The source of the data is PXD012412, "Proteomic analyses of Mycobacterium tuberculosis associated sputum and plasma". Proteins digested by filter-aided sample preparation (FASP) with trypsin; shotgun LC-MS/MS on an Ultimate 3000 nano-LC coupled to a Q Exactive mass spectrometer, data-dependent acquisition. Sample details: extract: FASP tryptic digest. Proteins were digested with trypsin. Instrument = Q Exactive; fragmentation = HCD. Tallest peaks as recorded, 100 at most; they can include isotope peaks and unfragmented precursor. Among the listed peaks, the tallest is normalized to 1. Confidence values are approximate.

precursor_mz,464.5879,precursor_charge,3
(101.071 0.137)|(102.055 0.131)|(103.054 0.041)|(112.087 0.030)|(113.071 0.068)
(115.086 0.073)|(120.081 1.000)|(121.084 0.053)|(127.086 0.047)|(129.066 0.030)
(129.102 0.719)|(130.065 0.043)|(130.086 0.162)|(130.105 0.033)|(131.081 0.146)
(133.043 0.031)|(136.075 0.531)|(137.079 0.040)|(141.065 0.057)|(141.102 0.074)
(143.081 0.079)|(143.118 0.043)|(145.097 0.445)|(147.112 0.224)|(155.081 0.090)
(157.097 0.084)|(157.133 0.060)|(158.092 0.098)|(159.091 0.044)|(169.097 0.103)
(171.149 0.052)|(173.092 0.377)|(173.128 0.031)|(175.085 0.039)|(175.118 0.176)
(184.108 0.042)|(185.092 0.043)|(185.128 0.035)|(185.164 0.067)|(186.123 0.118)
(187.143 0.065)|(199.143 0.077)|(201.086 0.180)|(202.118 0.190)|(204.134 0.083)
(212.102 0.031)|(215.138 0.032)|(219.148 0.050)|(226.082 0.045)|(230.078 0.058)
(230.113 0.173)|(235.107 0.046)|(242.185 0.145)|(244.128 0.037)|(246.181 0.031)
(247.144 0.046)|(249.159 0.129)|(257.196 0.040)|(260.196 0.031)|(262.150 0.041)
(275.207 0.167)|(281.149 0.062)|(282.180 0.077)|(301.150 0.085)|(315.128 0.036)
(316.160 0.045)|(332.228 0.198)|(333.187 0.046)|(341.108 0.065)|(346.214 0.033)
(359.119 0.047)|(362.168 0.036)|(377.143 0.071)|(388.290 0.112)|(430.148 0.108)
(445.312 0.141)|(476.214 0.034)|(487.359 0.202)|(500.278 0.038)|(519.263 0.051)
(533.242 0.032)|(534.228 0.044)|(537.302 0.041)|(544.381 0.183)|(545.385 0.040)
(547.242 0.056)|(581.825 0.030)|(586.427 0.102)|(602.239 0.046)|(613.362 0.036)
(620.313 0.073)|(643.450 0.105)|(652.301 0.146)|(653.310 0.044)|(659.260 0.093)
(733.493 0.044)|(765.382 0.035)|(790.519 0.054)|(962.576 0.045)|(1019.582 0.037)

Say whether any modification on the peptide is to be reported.
Yes, it bears carbamidomethylation on the N-terminus.

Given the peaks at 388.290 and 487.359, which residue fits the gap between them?
Measured gap 99.069 versus residue mass 99.068: a match to valine (V).

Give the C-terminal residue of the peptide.
The residue is lysine (K).

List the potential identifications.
{"[+57.0215]-TAAENDFVVLKK": "highly likely"}

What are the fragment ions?
102.055 imm E | 120.081 imm F | 121.084 imm F iso1 | 129.102 y1-H2O | 130.086 y1-NH3 | 130.105 y1-H2O iso1 | 131.081 a1 | 147.112 y1 | 202.118 a2 | 212.102 b2-H2O | 230.113 b2 | 257.196 y2-H2O | 275.207 y2 | 301.150 b3 | 315.128 int AEN | 341.108 int END-H2O | 346.214 int FVV | 359.119 int END | 362.168 int DFV | 377.143 int NDF | 388.290 y3 | 476.214 int NDFV | 487.359 y4 | 537.302 y9-H2O++ | 581.825 y10++ | 586.427 y5 | 659.260 b6 | 733.493 y6